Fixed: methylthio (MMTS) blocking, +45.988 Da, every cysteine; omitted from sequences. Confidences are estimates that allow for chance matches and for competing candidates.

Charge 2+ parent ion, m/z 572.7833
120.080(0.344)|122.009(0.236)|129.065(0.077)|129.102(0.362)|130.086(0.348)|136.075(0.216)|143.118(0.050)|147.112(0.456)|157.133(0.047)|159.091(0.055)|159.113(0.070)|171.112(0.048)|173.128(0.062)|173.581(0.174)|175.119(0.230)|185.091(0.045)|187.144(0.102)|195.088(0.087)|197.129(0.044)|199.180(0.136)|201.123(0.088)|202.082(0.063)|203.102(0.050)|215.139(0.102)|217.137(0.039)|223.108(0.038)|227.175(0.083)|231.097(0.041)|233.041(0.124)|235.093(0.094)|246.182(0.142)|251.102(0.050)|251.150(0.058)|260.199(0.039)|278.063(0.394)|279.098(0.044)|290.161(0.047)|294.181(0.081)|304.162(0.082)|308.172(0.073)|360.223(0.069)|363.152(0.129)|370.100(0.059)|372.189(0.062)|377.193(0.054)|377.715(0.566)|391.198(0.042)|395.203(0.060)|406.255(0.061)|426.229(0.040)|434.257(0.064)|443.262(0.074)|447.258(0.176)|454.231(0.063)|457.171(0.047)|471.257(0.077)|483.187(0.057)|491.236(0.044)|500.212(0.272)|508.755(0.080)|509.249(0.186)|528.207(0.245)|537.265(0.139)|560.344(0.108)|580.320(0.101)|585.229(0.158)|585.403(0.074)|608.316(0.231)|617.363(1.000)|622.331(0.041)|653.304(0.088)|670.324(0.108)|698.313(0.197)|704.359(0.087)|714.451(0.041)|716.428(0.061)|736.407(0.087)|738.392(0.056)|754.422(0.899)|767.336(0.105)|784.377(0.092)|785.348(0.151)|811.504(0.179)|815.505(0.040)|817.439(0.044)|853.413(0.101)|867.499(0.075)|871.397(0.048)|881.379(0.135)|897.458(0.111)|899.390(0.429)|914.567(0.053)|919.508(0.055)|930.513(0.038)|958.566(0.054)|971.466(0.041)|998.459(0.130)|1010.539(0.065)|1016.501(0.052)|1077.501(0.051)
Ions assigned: y1 147.112; y2 246.182; y3 360.223; y4 447.258; y5 560.344; y6 617.363; y7 754.422; y7 2+ 377.715; y8 867.499; y8 2+ 434.257; y9 1016.501; y9 2+ 508.755; y10 2+ 537.265; b2 129.065; b3 278.063; b5 528.207; b6 585.229; b7 698.313; b8 785.348; b9 899.390; b10 998.459; y1-H2O 129.102; y1-NH3 130.086; y7-H2O 736.407; b8-H2O 767.336; b9-H2O 881.379; a5 500.212; a9 871.397; int. GL-CO 143.118; int. GL 171.112; int. LS-CO 173.128; int. HG 195.088; int. LS 201.123; int. SN 202.082; int. IH 251.150; int. IHG 308.172; int. GLSN 372.189; int. HGLS 395.203; int. GCIH 457.171
Peptide call: AGCIHGLSNVK (firm)
Modified residues: only the fixed ones; Share of listed intensity explained: 59%; Cleavages seen: 10 of 10; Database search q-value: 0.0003; Neutral mass: 1143.552 Da; Order not fixed by the main ion series: none

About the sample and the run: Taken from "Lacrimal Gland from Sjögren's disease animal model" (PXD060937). The sample was taken from Mus musculus. The sample: material: lacrimal gland; strain: NOR/LtJ (NOD-derived); health: Sjögren's disease model (dry eye); time: 38 weeks of age; extract: urea lysate, S-Trap tryptic digest. Proteolysis: trypsin. Acquisition details: instrument Orbitrap Fusion ETD, fragmentation HCD.